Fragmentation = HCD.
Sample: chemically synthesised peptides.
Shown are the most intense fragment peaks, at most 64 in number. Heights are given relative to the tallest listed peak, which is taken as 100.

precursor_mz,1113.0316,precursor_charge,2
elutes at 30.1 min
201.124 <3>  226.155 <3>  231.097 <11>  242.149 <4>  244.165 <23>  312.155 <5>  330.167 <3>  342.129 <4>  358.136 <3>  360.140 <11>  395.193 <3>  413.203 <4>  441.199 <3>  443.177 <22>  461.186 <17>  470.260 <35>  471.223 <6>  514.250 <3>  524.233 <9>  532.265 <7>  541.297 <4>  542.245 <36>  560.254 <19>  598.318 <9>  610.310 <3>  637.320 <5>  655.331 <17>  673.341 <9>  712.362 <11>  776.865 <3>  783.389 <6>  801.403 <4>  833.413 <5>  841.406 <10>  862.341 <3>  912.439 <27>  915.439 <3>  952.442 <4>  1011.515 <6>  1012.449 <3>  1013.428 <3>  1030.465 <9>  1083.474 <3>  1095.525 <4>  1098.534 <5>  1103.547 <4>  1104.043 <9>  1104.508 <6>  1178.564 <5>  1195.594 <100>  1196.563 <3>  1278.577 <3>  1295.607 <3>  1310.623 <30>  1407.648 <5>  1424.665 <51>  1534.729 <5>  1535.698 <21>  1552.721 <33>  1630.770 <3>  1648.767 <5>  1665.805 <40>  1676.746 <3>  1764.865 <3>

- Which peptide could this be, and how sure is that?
  1. TEETVLQNDPSVAENGAPEPK | 0.99

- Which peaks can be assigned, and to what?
  - int TV, 201.124
- y2-H2O, 226.155
- b2, 231.097
- int LQ, 242.149
- y2, 244.165
- int ETV-H2O, 312.155
- int ETV, 330.167
- b3-H2O, 342.129
- int QND, 358.136
- b3, 360.140
- int APEP, 395.193
- b4-H2O, 443.177
- b4, 461.186
- y4, 470.260
- int LQND, 471.223
- y5, 541.297
- b5-H2O, 542.245
- b5, 560.254
- y6, 598.318
- b6-H2O, 655.331
- b6, 673.341
- y7, 712.362
- y15++, 776.865
- b7-H2O, 783.389
- b7, 801.403
- y16++, 833.413
- y8, 841.406
- y9, 912.439
- b8, 915.439
- y10, 1011.515
- b9-H2O, 1012.449
- b9, 1030.465
- y11, 1098.534
- precursor-NH3++, 1104.508
- y12-NH3, 1178.564
- y12, 1195.594
- b12-H2O, 1295.607
- y13, 1310.623
- y14-NH3, 1407.648
- y14, 1424.665
- y15-NH3, 1535.698
- y15, 1552.721
- y16-NH3, 1648.767
- y16, 1665.805
- y17, 1764.865